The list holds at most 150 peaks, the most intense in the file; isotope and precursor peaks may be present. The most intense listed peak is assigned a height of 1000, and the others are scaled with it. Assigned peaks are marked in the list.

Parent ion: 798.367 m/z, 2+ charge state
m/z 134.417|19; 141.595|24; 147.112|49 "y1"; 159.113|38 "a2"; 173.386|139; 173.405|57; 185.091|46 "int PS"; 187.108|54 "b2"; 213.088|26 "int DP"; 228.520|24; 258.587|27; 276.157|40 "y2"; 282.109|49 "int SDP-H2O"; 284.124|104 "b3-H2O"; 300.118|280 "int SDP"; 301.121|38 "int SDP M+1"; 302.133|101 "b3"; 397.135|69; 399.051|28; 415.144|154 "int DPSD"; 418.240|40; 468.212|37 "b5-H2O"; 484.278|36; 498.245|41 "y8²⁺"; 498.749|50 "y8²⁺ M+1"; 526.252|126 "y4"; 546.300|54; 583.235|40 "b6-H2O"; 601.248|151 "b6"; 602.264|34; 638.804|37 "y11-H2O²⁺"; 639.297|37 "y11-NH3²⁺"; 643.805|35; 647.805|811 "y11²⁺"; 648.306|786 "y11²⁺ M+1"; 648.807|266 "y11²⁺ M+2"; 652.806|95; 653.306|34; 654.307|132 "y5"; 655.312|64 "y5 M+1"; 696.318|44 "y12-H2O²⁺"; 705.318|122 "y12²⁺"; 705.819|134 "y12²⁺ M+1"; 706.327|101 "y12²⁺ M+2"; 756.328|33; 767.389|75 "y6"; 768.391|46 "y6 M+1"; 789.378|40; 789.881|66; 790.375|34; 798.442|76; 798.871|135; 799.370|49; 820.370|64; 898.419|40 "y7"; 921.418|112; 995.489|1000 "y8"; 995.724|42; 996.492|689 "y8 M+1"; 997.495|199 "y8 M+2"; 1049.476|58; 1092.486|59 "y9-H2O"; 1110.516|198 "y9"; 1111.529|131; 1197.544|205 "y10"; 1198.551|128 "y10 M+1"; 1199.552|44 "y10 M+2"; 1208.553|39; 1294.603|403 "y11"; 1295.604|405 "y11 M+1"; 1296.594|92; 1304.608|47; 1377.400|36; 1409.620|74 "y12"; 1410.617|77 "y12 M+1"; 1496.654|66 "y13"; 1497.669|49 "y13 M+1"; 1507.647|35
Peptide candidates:
1) VSDPSDPMIQSYEK [99%]
Molecular formula: C68H106N16O26S; Calculated mass: 1594.7185 Da; Bonds covered: 12 of 13; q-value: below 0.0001; From protein: Uncharacterized protein (FEAC_18960, A0A0D8FVY4); Termini: one end was not made by the enzyme; Residues the ladder does not order: S11-Y12

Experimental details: Sample species: Ferrimicrobium acidiphilum DSM 19497. Sample conditions: run type: fraction series; strain: DSM 19497; material: cells; fraction: basic reverse phase fraction 04. Proteins were cut into peptides with trypsin. Instrument and fragmentation method: Orbitrap Fusion, HCD.